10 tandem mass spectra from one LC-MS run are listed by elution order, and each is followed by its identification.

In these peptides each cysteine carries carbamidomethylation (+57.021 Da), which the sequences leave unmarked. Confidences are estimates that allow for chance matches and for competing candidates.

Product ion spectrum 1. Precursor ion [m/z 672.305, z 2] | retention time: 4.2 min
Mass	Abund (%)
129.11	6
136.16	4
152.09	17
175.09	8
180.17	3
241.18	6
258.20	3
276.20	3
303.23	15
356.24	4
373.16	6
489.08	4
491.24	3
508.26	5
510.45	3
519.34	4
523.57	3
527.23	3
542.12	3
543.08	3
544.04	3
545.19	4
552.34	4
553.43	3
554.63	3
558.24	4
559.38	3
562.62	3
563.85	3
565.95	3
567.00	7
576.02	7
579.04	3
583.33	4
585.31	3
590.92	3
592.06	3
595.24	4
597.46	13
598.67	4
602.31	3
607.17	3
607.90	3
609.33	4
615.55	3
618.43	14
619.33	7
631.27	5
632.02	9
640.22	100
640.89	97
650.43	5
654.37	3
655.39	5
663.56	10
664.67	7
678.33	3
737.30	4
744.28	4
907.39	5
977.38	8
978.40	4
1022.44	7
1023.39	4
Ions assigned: 175.09 [y1+]; 303.23 [y2+]; 258.20 [b2+]; 373.16 [b3+]; 607.17 [b5+]; 678.33 [b6+]; 241.18 [b2-NH3+]; 356.24 [b3-NH3+]; 519.34 [b4-NH3+]; 508.26 [a4+]; 663.56 [precursor-H2O++]; 136.16 [Y immonium]
ID: TRDYAASM(ox)EQR
Estimated probability: 90%
Intensity explained: 14%

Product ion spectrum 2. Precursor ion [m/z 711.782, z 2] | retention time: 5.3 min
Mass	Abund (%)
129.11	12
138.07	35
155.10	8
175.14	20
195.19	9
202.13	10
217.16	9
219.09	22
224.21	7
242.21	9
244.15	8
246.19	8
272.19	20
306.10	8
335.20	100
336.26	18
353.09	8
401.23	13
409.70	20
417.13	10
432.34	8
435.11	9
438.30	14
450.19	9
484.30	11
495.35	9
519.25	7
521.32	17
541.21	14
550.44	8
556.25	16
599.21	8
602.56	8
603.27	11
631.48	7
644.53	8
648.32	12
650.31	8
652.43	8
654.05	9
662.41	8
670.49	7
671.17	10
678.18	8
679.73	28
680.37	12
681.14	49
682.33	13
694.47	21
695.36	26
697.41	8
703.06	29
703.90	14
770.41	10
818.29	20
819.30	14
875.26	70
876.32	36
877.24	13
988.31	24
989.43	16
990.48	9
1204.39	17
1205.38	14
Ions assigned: 175.14 [y1+]; 335.20 [y2+]; 450.19 [y3+]; 521.32 [y4+]; 681.14 [y5+]; 818.29 [y6+]; 409.70 [y6++]; 875.26 [y7+]; 438.30 [y7++]; 988.31 [y8+]; 1204.39 [y10+]; 602.56 [y10++]; 219.09 [b2+]; 306.10 [b3+]; 435.11 [b4+]; 432.34 [y3-H2O+]; 550.44 [y9-H2O++]; 417.13 [b4-H2O+]; 703.06 [precursor-H2O++]; 682.33 [y5+ isotope]; 876.32 [y7+ isotope]; 989.43 [y8+ isotope]; 1205.38 [y10+ isotope]
ID: AM(ox)SEIGHCADCR
Estimated probability: 99%
Intensity explained: 52%

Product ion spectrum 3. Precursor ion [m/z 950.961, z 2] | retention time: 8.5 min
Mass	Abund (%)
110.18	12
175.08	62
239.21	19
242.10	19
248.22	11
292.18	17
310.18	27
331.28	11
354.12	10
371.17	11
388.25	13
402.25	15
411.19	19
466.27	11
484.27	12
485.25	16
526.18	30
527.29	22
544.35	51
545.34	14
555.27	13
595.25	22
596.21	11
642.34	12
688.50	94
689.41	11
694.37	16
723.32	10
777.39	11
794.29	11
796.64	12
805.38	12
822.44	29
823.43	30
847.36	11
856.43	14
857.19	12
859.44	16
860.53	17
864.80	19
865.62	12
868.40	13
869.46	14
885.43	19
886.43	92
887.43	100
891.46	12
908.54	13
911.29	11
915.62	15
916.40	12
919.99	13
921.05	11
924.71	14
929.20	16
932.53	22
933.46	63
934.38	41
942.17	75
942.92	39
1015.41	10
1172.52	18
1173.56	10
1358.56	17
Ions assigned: 175.08 [y1+]; 331.28 [y2+]; 544.35 [y4+]; 886.43 [y7+]; 688.50 [y12++]; 796.64 [y14++]; 915.62 [y16++]; 310.18 [b3+]; 411.19 [b4+]; 526.18 [b5+]; 1015.41 [b10+]; 642.34 [y5-NH3+]; 869.46 [y7-NH3+]; 1172.52 [y10-NH3+]; 292.18 [b3-H2O+]; 595.25 [b6-H2O+]; 694.37 [b7-H2O+]; 868.40 [b9-H2O+]; 942.17 [precursor-H2O++]; 942.92 [precursor-NH3++]; 110.18 [H immonium]; 545.34 [y4+ isotope]; 596.21 [b6-H2O+ isotope]; 1173.56 [y10-NH3+ isotope]
ID: ATHTDSVSSEQVDNVRR
Estimated probability: 99%
Intensity explained: 48%

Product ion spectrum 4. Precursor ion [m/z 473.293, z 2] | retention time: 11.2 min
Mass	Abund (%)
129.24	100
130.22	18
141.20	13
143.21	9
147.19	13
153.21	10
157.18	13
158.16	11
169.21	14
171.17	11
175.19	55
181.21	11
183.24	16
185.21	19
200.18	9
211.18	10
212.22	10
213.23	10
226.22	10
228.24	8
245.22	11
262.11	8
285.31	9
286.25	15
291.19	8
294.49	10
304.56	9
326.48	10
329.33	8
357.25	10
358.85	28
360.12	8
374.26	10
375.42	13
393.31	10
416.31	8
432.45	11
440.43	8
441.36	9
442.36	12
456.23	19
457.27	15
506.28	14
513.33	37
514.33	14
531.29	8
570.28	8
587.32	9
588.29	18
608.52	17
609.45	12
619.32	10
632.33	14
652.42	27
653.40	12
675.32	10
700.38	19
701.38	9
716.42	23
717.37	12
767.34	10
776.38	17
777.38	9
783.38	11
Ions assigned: 147.19 [y1+]; 262.11 [y2+]; 393.31 [y3+]; 506.28 [y4+]; 619.32 [y5+]; 360.12 [y6++]; 228.24 [b2+]; 440.43 [b4+]; 129.24 [y1-H2O+]; 211.18 [b2-NH3+]; 200.18 [a2+]
ID: KVVILMDK
Estimated probability: 90%
Intensity explained: 21%

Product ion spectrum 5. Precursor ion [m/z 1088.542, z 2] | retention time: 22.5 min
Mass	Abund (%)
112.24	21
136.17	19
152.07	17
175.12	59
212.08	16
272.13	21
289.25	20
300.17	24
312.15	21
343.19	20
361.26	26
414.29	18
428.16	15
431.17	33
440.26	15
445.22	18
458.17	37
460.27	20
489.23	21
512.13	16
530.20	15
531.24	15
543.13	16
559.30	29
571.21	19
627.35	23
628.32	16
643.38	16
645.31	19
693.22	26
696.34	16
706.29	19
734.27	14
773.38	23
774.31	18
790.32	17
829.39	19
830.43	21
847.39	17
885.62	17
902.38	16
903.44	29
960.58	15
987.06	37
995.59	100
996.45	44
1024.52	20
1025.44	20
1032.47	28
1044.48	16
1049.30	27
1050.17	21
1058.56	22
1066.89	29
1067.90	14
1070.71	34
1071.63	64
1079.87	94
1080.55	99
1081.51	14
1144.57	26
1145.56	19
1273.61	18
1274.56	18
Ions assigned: 175.12 [y1+]; 289.25 [y2+]; 489.23 [y4+]; 645.31 [y6+]; 773.38 [y7+]; 902.38 [y8+]; 1144.57 [y10+]; 1273.61 [y11+]; 995.59 [y17++]; 343.19 [b3+]; 458.17 [b4+]; 643.38 [b6+]; 790.32 [b7+]; 903.44 [b8+]; 1032.47 [b9+]; 272.13 [y2-NH3+]; 627.35 [y6-H2O+]; 440.26 [b4-H2O+]; 512.13 [b5-NH3+]; 1079.87 [precursor-H2O++]; 1145.56 [y10+ isotope]
ID: ADRDANFIEKNEQGVTVNR
Estimated probability: 99%
Intensity explained: 38%

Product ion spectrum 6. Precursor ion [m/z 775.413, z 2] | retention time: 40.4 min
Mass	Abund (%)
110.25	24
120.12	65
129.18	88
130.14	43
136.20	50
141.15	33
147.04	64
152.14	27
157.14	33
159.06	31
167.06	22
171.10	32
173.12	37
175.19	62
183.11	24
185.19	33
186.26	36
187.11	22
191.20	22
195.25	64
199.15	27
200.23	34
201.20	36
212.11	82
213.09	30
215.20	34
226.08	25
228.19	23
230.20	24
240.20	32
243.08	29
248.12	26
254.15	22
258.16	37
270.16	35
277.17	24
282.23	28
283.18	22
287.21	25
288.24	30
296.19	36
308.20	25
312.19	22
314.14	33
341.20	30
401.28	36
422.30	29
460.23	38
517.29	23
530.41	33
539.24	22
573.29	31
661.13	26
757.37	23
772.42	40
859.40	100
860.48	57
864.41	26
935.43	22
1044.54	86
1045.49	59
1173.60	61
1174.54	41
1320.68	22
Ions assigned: 175.19 [y1+]; 288.24 [y2+]; 401.28 [y3+]; 530.41 [y4+]; 772.42 [y6+]; 859.40 [y7+]; 1044.54 [y9+]; 1173.60 [y10+]; 1320.68 [y11+]; 661.13 [y11++]; 159.06 [b2+]; 230.20 [b3+]; 157.14 [y1-H2O+]; 270.16 [y2-H2O+]; 212.11 [b3-H2O+]; 120.12 [F immonium]; 860.48 [y7+ isotope]; 1045.49 [y9+ isotope]; 1174.54 [y10+ isotope]
ID: GTAFEGKSLEEIIR
Estimated probability: 99%
Intensity explained: 39%

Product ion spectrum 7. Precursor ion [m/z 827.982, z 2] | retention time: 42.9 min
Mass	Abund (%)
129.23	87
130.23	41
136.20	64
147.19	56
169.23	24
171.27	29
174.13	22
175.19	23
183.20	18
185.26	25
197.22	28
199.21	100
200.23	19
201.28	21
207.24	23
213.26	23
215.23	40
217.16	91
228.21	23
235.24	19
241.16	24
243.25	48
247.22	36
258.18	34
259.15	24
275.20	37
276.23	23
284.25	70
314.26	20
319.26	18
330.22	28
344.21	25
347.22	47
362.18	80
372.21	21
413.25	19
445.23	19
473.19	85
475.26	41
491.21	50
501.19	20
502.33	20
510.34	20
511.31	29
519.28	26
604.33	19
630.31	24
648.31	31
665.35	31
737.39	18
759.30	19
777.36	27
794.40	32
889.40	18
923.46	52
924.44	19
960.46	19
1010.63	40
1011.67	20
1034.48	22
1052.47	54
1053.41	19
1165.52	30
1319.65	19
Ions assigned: 147.19 [y1+]; 275.20 [y2+]; 502.33 [y4+]; 1010.63 [y9+]; 171.27 [b2+]; 284.25 [b3+]; 1011.67 [y9+ isotope]
ID: LGIVM(ox)DPIANINIKK
Estimated probability: 90%
Intensity explained: 13%

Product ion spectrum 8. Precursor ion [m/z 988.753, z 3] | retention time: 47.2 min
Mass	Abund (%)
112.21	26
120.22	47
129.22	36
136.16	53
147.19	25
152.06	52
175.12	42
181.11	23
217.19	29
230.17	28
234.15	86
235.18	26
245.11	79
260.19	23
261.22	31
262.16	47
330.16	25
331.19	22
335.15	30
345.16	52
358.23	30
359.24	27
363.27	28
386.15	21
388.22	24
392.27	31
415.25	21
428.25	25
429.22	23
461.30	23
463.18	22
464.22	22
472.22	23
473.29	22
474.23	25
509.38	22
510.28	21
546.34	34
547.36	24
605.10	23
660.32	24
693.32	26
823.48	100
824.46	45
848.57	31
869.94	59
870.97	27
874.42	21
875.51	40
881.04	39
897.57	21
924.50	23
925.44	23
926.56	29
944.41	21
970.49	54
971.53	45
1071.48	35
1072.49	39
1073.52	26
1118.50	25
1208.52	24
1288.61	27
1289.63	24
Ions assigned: 175.12 [y1+]; 335.15 [y2+]; 464.22 [y3+]; 823.48 [y6+]; 970.49 [y7+]; 1071.48 [y8+]; 869.94 [y15++]; 926.56 [y16++]; 262.16 [b2+]; 363.27 [b3+]; 245.11 [b2-NH3+]; 345.16 [b3-H2O+]; 474.23 [b4-NH3+]; 234.15 [a2+]; 1208.52 [y9+ or b10-H2O+]; 120.22 [F immonium]; 136.16 [Y immonium]; 824.46 [y6+ isotope]
ID: NFTQCDSM(ox)LIGANCGAHTFPYVECR
Estimated probability: 90%
Intensity explained: 41%

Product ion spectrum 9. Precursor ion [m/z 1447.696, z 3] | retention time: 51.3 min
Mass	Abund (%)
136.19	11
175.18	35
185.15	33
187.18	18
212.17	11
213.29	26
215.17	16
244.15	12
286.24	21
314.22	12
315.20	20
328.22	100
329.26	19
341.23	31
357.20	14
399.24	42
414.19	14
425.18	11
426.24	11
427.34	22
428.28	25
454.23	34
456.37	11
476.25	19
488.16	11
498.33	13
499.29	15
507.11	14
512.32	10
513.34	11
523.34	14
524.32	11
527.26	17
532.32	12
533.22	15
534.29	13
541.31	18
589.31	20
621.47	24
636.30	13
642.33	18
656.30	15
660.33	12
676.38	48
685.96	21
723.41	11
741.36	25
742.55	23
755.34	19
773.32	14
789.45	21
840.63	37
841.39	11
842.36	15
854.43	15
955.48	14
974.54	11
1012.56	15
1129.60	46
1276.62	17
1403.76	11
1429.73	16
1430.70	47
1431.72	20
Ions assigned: 175.18 [y1+]; 656.30 [y5+]; 1012.56 [y8+]; 507.11 [y8++]; 621.47 [y11++]; 685.96 [y12++]; 840.63 [y15++]; 213.29 [b2+]; 328.22 [b3+]; 427.34 [b4+]; 498.33 [b5+]; 741.36 [b7+]; 854.43 [b8+]; 1429.73 [b26++]; 428.28 [y3-H2O+]; 723.41 [b7-H2O+]; 185.15 [a2+]
ID: LVDVAQDLVVTEDDCGTHEGIM(ox)M(ox)TPVIEGGDVKEPLRDR
Estimated probability: 90%
Intensity explained: 34%

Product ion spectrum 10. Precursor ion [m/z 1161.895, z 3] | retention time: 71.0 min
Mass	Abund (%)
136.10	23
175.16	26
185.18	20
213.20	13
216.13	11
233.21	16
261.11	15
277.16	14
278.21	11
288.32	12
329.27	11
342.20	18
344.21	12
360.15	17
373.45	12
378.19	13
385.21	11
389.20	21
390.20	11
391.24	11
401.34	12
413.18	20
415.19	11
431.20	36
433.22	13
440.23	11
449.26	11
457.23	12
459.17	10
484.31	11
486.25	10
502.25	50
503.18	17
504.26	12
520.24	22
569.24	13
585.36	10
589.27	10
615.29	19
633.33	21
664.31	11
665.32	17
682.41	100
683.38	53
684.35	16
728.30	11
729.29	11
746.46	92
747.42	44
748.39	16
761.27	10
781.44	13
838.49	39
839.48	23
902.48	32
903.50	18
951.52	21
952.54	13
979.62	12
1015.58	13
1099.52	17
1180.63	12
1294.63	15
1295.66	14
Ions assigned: 175.16 [y1+]; 288.32 [y2+]; 401.34 [y3+]; 746.46 [y6+]; 902.48 [y8+]; 1015.58 [y9+]; 277.16 [b2+]; 378.19 [b3+]; 449.26 [b4+]; 520.24 [b5+]; 633.33 [b6+]; 484.31 [y4-H2O+]; 360.15 [b3-H2O+]; 431.20 [b4-H2O+]; 615.29 [b6-H2O+]; 502.25 [y4+ or b5-H2O+]; 136.10 [Y immonium]; 747.42 [y6+ isotope]; 903.50 [y8+ isotope]
ID: EM(ox)TAAILSQCGNTLYTAGNLNNDIGVPM(ox)TLLR
Estimated probability: 90%
Intensity explained: 39%

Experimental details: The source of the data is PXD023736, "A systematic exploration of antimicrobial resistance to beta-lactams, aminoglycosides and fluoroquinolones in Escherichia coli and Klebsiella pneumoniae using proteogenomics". Organism of origin: Escherichia coli. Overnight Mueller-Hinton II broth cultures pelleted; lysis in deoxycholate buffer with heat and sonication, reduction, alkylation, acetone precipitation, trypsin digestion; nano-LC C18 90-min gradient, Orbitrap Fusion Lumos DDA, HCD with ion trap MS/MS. The sample: material: cell pellet; medium: Mueller-Hinton II broth; time: overnight culture. The protease here was trypsin. Peptides were fragmented with HCD and the spectra were recorded on Orbitrap Fusion Lumos. MS2 resolution: low (0.5 m/z tolerance).